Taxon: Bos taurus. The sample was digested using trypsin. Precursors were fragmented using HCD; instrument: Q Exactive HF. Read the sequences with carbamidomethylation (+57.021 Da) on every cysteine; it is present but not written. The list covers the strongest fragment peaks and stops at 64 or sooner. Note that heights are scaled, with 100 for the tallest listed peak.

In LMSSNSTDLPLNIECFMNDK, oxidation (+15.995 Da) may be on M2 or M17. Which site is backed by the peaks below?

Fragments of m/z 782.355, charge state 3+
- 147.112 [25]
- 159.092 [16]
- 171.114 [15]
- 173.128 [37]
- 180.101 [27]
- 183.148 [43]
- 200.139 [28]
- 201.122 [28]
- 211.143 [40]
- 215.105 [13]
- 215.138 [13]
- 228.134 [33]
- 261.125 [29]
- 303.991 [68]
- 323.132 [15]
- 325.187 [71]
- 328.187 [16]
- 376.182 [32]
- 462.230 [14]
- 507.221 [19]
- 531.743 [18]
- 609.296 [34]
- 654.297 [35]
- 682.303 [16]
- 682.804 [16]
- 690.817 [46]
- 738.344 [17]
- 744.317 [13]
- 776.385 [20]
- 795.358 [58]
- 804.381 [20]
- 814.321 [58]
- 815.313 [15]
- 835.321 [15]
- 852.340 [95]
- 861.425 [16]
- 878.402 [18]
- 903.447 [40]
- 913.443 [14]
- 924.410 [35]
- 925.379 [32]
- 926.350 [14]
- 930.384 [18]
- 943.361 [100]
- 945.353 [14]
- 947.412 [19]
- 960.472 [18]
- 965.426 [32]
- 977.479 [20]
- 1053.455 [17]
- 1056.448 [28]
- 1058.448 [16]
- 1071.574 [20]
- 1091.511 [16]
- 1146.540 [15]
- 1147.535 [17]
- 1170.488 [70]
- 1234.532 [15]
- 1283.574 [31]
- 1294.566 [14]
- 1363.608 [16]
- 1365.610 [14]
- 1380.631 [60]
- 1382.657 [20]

M2 carries the modification: LM[Oxidation]SSNSTDLPLNIECFMNDK. Modification at M2 explains b8 at 852.340, y7 at 943.361 and y9 at 1170.488; modification at M17 does not.

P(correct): 0.99
Assignments: y1 (147.11), internal-LP-CO (183.15), internal-LN-CO (200.14), internal-LP (211.14), internal-LN (228.13), b2 (261.13), internal-PLN (325.19), y3 (376.18), y4 (507.22), y5 (654.30), y11-NH3²⁺ (682.30), y11-NH3²⁺ M+1 (682.80), y11²⁺ (690.82), y6 (814.32), b8-NH3 (835.32), b8 (852.34), y7 (943.36), b9-H2O (947.41), b9 (965.43), y8 (1056.45), y9 (1170.49), y10 (1283.57), y11-NH3 (1363.61), y11 (1380.63)